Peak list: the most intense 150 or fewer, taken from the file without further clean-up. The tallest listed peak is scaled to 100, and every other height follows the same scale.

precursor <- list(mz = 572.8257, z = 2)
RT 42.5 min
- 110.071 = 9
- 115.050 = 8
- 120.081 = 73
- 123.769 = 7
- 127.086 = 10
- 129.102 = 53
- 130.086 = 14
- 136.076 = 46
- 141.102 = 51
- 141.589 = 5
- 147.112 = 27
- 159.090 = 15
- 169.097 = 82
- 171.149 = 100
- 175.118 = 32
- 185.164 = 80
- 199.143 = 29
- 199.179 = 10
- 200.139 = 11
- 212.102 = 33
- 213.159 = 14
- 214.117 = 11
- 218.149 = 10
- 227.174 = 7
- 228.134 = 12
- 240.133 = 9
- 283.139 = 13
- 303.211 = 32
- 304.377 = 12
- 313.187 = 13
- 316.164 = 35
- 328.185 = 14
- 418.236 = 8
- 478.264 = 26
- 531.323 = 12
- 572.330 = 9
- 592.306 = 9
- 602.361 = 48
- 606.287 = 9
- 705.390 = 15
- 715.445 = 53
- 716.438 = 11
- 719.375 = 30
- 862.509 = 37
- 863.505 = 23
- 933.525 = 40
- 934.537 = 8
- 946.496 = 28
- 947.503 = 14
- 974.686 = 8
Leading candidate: [Carbamyl]-APAFLALDRK (prob. 85%)
Mods: carbamylation on the N-terminus
Precursor neutral mass: 1143.637 Da
Residues the ladder does not order: none
Matched peaks: 115.050 = b1, 120.081 = Imm-F, 129.102 = y1-H2O, 130.086 = y1-NH3, 147.112 = y1, 212.102 = b2, 283.139 = b3, 303.211 = y2, 316.164 = int. PAF, 418.236 = y3, 531.323 = y4, 602.361 = y5, 715.445 = y6, 862.509 = y7, 863.505 = y7 iso1

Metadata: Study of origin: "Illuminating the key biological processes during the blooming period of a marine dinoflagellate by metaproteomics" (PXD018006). This sample is of Prorocentrum donghaiense origin. Recorded for this sample: material: cells (field phytoplankton); setting: coastal sea, dinoflagellate bloom area; extract: tryptic peptides, high-pH reversed-phase fraction. Cleavage enzyme: trypsin. The peptide ions were fragmented by HCD; the mass spectrometer was Q Exactive HF.